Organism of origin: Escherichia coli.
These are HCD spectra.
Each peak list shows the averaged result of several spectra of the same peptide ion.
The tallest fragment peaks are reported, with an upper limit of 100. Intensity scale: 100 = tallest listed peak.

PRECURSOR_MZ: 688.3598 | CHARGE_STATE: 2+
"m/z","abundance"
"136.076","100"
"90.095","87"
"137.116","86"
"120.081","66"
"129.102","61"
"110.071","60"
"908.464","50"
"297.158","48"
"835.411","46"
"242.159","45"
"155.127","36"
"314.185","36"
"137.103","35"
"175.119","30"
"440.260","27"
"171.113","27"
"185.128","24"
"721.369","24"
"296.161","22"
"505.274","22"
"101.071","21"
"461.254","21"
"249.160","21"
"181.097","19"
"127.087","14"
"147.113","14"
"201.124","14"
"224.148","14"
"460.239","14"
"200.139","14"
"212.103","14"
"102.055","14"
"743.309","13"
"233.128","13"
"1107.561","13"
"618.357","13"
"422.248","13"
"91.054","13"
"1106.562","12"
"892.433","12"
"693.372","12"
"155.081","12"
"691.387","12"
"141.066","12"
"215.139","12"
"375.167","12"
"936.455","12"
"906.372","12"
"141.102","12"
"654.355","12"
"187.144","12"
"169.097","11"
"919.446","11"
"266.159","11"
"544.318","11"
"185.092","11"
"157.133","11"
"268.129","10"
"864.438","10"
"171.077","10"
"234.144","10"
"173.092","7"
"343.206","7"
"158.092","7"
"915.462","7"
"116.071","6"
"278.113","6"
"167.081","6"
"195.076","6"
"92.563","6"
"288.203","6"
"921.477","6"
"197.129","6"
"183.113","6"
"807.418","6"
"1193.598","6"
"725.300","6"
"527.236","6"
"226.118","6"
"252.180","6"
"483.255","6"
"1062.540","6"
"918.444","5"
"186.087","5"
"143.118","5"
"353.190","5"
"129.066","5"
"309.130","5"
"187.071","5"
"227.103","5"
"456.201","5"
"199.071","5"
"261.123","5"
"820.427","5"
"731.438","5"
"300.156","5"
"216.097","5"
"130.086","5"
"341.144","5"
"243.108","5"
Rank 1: FR[+10.0083]FPYNTPTSK[+8.0142]
Estimated confidence: secure
Modified residues: a heavy SILAC label on R2 and a heavy SILAC label on K11
Formula: C52[13C]12H92N10[15N]6O17
Calculated mass: 1374.7051 Da
Matched intensity: 41%
Backbone bonds with an ion: 8 of 10
Order not shown by the fragments: F1-R2, P4-Y5
Peak assignments: immonium Y (136.076), y(1)-H2O (137.116), immonium F (120.081), a(7) (908.464), b(2)-NH3 (297.158), b(6) (835.411), y(2) (242.159), y(1) (155.127), b(2) (314.185), y(4) (440.260), b(5) (721.369), b(3) (461.254), y(2)-H2O (224.148), y(4)-H2O (422.248), a(5) (693.372), int PYN (375.167), b(7) (936.455), y(3) (343.206), y(8) (915.462), a(6) (807.418), y(9) (1062.540), b(7)-H2O (918.444), int TPT (300.156)